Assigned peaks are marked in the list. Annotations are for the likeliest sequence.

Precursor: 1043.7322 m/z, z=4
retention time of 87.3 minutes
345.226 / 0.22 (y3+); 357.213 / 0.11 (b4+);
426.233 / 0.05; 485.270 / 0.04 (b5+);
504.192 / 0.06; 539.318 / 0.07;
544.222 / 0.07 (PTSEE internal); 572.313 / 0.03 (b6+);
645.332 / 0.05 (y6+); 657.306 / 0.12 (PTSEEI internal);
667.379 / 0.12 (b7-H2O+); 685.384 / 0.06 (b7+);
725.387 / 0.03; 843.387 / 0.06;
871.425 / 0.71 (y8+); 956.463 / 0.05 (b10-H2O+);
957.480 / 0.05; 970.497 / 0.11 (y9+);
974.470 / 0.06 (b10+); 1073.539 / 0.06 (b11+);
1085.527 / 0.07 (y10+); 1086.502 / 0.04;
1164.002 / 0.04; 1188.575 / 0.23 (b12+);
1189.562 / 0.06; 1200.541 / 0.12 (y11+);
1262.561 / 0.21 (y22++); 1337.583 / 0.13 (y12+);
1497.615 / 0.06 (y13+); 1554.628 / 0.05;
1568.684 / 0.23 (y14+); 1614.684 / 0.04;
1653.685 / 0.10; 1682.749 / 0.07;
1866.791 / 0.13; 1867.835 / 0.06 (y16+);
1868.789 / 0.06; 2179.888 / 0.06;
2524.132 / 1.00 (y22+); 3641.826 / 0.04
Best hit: TAALQSISSDVDMSELPTSEEIWIAC[Carbamidomethyl]HDDVPENADLGR
Reliability: 0.90
Mods: carbamidomethylation on C26 | Monoisotopic mass: 4170.8998 Da | Precursor error: -0.0 ppm | Share of listed intensity explained: 79% | Bonds covered: 18 of 37 | Measured neutral mass: 4170.900 Da

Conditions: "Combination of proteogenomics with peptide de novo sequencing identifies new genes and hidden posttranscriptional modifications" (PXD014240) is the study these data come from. Source organism: Sordaria macrospora. Sample details: strain: R19027 (wild type); genotype: wild type; genome: PRJNA391581; material: mycelium; time: 7 days; medium: BMM liquid medium; method: trypsin digestion, pH 8. The proteins were cleaved with trypsin.